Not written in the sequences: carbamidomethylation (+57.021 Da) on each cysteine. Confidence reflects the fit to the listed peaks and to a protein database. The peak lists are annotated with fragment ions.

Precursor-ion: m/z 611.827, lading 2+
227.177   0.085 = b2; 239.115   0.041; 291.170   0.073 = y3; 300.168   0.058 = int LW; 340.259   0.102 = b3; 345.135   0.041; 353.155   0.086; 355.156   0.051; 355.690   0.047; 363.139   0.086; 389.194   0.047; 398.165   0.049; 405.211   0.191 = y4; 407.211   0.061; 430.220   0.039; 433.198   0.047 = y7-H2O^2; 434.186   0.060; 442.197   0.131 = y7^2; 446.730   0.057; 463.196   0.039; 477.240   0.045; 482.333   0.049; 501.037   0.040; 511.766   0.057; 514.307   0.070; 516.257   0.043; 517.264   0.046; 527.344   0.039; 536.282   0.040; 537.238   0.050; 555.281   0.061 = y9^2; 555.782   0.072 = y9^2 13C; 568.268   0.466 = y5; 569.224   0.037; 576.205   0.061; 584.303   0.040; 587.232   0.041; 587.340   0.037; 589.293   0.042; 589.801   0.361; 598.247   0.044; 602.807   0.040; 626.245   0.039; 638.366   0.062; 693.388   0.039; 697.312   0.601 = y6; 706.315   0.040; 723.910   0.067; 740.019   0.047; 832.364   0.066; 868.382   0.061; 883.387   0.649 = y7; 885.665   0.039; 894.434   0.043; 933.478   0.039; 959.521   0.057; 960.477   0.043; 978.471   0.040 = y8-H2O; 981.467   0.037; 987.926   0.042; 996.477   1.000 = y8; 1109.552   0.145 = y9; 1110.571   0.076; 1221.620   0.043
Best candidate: IILWEYNGSK
Confidence: 99%
Mods: none
Molecular formula: C58H87N13O16
Monoisotopic mass: 1221.6394 Da
Intensity explained: 58%
Precursor neutral mass: 1221.639 Da

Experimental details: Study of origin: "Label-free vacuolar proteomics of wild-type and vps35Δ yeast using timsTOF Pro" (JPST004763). The analysed material came from Saccharomyces cerevisiae. Vacuoles were isolated from wild-type and vps35 deletion Saccharomyces cerevisiae grown to stationary phase and analysed by label-free proteomics. The aim was to identify retromer cargoes that accumulate in vacuoles when the retromer subunit Vps35 is missing. Enzymatic digestion was performed using trypsin. The peptides were measured on timsTOF Pro.